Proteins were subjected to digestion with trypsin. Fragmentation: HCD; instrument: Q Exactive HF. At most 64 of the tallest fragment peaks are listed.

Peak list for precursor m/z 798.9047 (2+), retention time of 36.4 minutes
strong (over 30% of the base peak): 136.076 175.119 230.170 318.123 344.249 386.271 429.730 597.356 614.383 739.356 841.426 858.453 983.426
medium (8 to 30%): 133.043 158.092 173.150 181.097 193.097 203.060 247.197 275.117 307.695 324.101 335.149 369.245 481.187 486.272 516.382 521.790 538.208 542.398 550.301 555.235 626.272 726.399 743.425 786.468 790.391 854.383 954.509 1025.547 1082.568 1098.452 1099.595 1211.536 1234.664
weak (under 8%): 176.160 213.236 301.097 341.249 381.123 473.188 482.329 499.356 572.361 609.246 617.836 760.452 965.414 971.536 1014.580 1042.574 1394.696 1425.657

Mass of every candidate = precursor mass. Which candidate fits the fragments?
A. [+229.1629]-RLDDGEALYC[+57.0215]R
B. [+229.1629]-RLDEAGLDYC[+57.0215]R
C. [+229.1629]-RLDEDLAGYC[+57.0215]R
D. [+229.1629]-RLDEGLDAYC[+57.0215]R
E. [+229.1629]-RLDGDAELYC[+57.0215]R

(C)

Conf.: 0.99
Marked peaks: imm(C(cam)) = 133.043; imm(Y) = 136.076; y1-NH3 = 158.092; y1 = 175.119; cleaved tag = 230.170; y2-NH3 = 318.123; int(YC[+57.0215]) = 324.101; y2 = 335.149; int(GYC[+57.0215]) = 381.123; b1 = 386.271; b5^2+ = 429.730; int(LDED) = 473.188; y3-NH3 = 481.187; b2-NH3 = 482.329; b6^2+ = 486.272; b2 = 499.356; b7^2+ = 521.790; y4-NH3 = 538.208; b8^2+ = 550.301; y4 = 555.235; b3-NH3 = 597.356; y5-NH3 = 609.246; b3 = 614.383; y5 = 626.272; b4-NH3 = 726.399; y6 = 739.356; b4 = 743.425; precursor-NH3^2+ = 790.391; b5-NH3 = 841.426; y7 = 854.383; b5 = 858.453; b6-NH3 = 954.509; y8-H2O = 965.414; b6 = 971.536; y8 = 983.426; a7 = 1014.580; b7-NH3 = 1025.547; b7 = 1042.574; b8-NH3 = 1082.568; y9 = 1098.452; b8 = 1099.595; y10 = 1211.536